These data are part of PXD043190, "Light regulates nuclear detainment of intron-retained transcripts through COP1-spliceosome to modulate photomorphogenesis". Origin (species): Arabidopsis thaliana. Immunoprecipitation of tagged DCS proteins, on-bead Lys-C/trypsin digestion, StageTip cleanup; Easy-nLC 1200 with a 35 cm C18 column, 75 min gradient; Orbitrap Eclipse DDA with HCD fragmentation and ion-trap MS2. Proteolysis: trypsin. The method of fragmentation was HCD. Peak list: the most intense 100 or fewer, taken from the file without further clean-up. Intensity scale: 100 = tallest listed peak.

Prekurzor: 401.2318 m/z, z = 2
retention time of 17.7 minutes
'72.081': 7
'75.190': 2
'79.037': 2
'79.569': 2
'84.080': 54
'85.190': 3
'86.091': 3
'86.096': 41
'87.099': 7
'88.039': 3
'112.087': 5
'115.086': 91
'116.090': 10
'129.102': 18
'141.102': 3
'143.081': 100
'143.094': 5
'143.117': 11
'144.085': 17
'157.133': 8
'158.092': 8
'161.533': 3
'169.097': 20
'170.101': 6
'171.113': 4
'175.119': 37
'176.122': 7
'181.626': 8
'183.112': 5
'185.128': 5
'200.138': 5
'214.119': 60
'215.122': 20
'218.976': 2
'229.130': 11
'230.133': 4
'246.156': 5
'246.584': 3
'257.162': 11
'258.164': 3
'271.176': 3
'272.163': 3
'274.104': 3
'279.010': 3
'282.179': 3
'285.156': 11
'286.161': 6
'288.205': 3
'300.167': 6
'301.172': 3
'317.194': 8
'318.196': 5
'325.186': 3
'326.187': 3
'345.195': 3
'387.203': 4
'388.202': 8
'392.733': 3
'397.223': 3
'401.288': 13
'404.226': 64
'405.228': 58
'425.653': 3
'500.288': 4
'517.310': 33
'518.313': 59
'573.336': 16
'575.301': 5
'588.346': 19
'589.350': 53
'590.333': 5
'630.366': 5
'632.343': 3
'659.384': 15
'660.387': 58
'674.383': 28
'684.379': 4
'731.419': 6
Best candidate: AAAAISAAR - 99%
Calculated monoisotopic mass: 800.4505 Da
Matched intensity: 54%
Peak labels: b2+ 143.081, a2+ 115.086, y4+ 404.226, b3+ 214.119, L/I immonium 86.096, y1+ 175.119, y5+ 517.310, b3+ isotope 215.122, y6+ 588.346, b2+ isotope 144.085, y7+ 659.384, y2-NH3+ 229.130, a4+ 257.162, b4+ 285.156, a2+ isotope 116.090, y1-NH3+ 158.092, y3+ 317.194, internal AI-CO 157.133, L/I immonium isotope 87.099, y1+ isotope 176.122, y3-NH3+ 300.167, y2+ 246.156, internal AI 185.128, R-NH3 immonium 112.087, y4-NH3+ 387.203, y5-NH3+ 500.288, y2-NH3+ isotope 230.133, a4+ isotope 258.164, internal AIS 272.163